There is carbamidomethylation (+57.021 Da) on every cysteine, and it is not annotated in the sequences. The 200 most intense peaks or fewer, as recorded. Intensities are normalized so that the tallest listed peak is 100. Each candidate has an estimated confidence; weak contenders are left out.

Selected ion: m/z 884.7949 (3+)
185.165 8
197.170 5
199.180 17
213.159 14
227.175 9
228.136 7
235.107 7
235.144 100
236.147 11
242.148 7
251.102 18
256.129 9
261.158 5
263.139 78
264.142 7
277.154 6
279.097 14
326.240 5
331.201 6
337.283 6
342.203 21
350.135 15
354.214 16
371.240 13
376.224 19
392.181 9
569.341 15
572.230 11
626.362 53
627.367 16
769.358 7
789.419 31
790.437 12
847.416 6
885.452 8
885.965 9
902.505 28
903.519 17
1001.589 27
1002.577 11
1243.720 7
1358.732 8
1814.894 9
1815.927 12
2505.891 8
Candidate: YVLLDYAPGTSNDK[+114.0317]VLYGPTPVR - strong, 90%
Modifications: glutarylation on K14
Calculated monoisotopic mass: 2651.3483 Da
Bonds covered: 8 of 22
Precursor neutral mass: 2651.363 Da
Identified fragments:
y3: 371.240
y5: 569.341
y6: 626.362
y7: 789.419
y8: 902.505
y11: 1358.732
b2: 263.139
b3: 376.224
y3-NH3: 354.214
y4-NH3++: 228.136
a2: 235.144
int VL-CO: 185.165
int LL-CO: 199.180
int VL: 213.159
int LL: 227.175
int YA: 235.107
int DY-CO: 251.102
int PGT: 256.129
int LY: 277.154
int DY: 279.097
int K[+114.0317]V: 342.203
int DYA: 350.135
int LDY: 392.181
int PGTSND: 572.230
a2 iso1: 236.147
b2 iso1: 264.142
y6 iso1: 627.367

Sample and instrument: Digestion enzyme: trypsin. Fragmentation mode: HCD.